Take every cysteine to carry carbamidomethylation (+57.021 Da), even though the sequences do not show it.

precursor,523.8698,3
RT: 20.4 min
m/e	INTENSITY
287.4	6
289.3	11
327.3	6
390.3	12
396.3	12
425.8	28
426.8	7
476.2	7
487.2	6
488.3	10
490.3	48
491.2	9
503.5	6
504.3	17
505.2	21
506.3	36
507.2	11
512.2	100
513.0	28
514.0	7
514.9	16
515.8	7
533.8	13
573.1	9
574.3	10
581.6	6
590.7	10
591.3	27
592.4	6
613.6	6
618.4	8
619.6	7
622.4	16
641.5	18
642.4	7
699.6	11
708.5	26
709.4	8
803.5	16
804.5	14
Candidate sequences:
1. GPGDGAEEDESNTGGR plus a sodium ion in place of a proton (+21.982 Da), site not determined: 0.40
Observed mass: 1568.588 Da
Peak assignments: 289.3 y(3); 390.3 y(4); 504.3 y(5); 591.3 y(6); 622.4 y(12)²⁺; 708.5 y(14)²⁺; 327.3 b(4); 425.8 b(9)²⁺; 490.3 b(10)²⁺; 533.8 b(11)²⁺; 590.7 b(12)²⁺; 641.5 b(13)²⁺; 487.2 y(5)-NH3; 574.3 y(6)-NH3; 592.4 y(6) isotope

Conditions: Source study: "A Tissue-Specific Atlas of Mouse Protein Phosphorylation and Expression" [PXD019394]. Sample organism: Mus musculus. Recorded for this sample: run type: fraction series; material: brain; extract: whole proteome, in-gel tryptic digest; fraction: 11. The protease here was trypsin. The spectra come from LTQ Orbitrap, and fragmentation was by CID. Fragments were measured at unit resolution, so match them within 0.5 m/z.